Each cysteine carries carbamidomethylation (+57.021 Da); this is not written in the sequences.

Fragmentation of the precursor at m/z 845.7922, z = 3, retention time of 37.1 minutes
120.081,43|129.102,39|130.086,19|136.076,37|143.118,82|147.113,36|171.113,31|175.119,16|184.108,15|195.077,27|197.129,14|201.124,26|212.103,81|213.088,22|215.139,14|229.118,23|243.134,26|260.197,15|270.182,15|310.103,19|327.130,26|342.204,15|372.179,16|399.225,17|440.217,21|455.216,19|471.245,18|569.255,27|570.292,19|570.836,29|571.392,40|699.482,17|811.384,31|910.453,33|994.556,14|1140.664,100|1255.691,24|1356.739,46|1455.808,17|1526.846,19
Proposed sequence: NPDIEVEIVAVTDPNTEKPTLLK
Confidence in the match: 99%
Mods: none
Mass error: +2.7 ppm
Matched intensity: 81%
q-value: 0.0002
Neutral mass: 2534.355 Da
Peak assignments: y1-H2O = 129.102, y1-NH3 = 130.086, int VA-CO = 143.118, y1 = 147.113, int VA = 171.113, a2 = 184.108, b2-NH3 = 195.077, int TL-H2O = 197.129, int VT = 201.124, b2 = 212.103, int PD = 213.088, int TL = 215.139, int DI = 229.118, int IE = 243.134, y2 = 260.197, int VAV = 270.182, b3-NH3 = 310.103, b3 = 327.130, int IEV = 342.204, b4 = 440.217, int PDIE = 455.216, int IEVE = 471.245, b5 = 569.255, int PNTEK = 570.292, y10^2 = 570.836, y6 = 699.482, b8 = 910.453, y10 = 1140.664, y11 = 1255.691, y12 = 1356.739, y13 = 1455.808, y14 = 1526.846

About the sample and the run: Protein digestion was performed with trypsin. Fragment spectra were generated by HCD and measured on Q Exactive HF.